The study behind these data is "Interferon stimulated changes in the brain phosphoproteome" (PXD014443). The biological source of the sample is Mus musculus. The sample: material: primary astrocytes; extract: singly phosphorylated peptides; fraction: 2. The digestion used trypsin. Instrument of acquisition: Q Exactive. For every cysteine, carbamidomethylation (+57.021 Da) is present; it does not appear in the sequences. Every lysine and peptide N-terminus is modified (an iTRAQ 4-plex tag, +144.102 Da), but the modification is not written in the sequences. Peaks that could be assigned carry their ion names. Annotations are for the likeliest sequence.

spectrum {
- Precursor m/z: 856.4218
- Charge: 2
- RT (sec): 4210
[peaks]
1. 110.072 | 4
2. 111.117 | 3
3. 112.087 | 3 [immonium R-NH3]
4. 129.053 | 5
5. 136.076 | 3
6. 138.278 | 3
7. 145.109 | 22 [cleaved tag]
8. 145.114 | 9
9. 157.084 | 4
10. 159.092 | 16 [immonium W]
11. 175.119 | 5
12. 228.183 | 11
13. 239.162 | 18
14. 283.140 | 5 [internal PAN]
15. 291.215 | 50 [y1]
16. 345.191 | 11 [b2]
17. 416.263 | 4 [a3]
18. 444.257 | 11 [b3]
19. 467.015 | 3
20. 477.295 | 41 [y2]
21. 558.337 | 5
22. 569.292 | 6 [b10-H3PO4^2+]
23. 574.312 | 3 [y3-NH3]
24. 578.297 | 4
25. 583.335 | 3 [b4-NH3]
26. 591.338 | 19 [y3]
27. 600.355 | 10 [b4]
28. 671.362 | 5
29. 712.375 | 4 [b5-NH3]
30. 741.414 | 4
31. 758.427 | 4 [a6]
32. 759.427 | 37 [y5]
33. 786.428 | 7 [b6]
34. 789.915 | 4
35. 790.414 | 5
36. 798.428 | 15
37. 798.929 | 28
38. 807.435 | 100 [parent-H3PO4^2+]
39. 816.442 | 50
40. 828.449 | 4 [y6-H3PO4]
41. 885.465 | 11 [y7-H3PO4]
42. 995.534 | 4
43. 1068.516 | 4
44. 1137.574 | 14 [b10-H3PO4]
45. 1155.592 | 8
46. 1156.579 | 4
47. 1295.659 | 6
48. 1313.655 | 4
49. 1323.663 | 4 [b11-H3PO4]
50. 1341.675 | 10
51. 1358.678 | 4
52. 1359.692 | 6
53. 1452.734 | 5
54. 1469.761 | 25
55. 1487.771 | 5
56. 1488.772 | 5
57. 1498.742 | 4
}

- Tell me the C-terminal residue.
  Lysine, K.

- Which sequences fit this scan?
  EAVREGS[Phospho]PANWK
Estimated probability: 99%

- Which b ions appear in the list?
  b2, b3, b4 and b6.

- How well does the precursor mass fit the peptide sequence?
  The error is -2.6 ppm, given a calculated m/z of 856.4240.